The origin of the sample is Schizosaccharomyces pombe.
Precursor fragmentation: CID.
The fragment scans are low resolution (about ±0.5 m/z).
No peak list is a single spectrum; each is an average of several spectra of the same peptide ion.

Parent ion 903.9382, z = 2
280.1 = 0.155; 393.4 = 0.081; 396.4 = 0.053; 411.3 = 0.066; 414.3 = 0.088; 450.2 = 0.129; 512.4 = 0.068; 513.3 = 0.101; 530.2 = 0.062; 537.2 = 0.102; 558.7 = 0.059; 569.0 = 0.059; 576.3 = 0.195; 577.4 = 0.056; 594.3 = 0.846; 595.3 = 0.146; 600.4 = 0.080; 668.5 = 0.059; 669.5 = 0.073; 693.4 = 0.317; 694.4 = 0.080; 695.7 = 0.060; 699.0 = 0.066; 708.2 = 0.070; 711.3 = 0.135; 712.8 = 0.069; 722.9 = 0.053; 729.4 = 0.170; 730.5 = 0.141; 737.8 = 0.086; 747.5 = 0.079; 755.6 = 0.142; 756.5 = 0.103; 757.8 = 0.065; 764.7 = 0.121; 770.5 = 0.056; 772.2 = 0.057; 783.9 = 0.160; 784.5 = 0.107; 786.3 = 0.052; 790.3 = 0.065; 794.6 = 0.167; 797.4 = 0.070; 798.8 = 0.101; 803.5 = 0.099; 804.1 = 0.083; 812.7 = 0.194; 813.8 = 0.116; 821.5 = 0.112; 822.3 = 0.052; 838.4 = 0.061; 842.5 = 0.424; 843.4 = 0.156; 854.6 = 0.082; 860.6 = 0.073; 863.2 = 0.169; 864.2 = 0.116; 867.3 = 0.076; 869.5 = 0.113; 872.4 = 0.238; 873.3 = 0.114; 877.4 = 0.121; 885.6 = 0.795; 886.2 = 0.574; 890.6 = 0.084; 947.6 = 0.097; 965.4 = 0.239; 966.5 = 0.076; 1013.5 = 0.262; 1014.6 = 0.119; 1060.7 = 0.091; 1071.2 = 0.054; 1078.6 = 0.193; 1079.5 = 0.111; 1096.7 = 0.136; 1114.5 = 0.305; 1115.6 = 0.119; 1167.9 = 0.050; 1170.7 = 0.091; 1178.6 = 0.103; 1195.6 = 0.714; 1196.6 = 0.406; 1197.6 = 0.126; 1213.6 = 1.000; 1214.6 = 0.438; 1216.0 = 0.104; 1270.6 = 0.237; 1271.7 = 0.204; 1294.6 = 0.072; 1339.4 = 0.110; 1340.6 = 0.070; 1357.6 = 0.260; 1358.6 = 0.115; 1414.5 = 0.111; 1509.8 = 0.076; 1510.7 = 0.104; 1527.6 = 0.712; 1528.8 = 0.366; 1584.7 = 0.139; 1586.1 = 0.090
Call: YIHVSELGNTVGSGIGGM(ox)
Est. probability: 99%
Elemental formula: C77H123N21O27S | Explained intensity: 50% | Bond coverage: 13 of 17 | Source protein: Fatty acid synthase subunit alpha (fas2, Q10289) | Protein positions: 1194-1211 | Residues the ladder does not order: Y1-H3, G8-N9, G14-I15
Peak identities:
280.1	y(3)+
450.2	y(5)+
537.2	y(6)+
594.3	y(7)+
693.4	y(8)+
965.4	y(11)+
1078.6	y(12)+
1294.6	y(14)+
414.3	b(3)+
513.3	b(4)+
600.4	b(5)+
729.4	b(6)+
842.5	b(7)+
1013.5	b(9)+
1114.5	b(10)+
1213.6	b(11)+
1270.6	b(12)+
1357.6	b(13)+
1584.7	b(16)+
821.5	b(17)++
711.3	b(6)-H2O+
1195.6	b(11)-H2O+
1509.8	b(15)-H2O+
1510.7	b(15)-NH3+
595.3	y(7)+ M+1
694.4	y(8)+ M+1
843.4	b(7)+ M+1
966.5	y(11)+ M+1
1014.6	b(9)+ M+1
1079.5	y(12)+ M+1
1115.6	b(10)+ M+1
1196.6	b(11)-H2O+ M+1
1214.6	b(11)+ M+1
1271.7	b(12)+ M+1
1358.6	b(13)+ M+1